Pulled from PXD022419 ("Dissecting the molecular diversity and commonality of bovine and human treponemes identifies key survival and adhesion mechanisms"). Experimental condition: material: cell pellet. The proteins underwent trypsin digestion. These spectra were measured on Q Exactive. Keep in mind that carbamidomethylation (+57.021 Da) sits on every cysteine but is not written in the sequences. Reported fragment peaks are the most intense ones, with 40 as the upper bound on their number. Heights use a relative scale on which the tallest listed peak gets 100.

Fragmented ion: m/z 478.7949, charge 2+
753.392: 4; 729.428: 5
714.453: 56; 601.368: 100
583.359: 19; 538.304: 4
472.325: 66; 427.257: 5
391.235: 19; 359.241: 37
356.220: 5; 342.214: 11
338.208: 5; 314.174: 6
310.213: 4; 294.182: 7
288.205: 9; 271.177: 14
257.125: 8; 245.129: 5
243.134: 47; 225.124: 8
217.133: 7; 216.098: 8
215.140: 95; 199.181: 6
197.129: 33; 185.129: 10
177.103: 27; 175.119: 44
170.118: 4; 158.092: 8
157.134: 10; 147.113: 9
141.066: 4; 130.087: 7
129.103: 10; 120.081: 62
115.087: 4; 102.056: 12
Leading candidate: ELIEIAIR
Conf.: 99%
Modified residues: none; Formula: C43H77N11O13; Calculated monoisotopic mass: 955.5702 Da; Bonds covered: 6 of 7; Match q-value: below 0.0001; Measured neutral mass: 955.575 Da
Explained peaks: 102.056 is a1; 157.134 is int(IA-CO); 158.092 is y1-NH3; 175.119 is y1; 185.129 is int(IA); 215.140 is a2; 225.124 is b2-H2O; 243.134 is b2; 271.177 is y2-NH3; 288.205 is y2; 314.174 is int(EIA); 338.208 is b3-H2O; 342.214 is y3-NH3; 356.220 is b3; 359.241 is y3; 427.257 is int(IEIA); 472.325 is y4; 583.359 is y5-H2O; 601.368 is y5; 714.453 is y6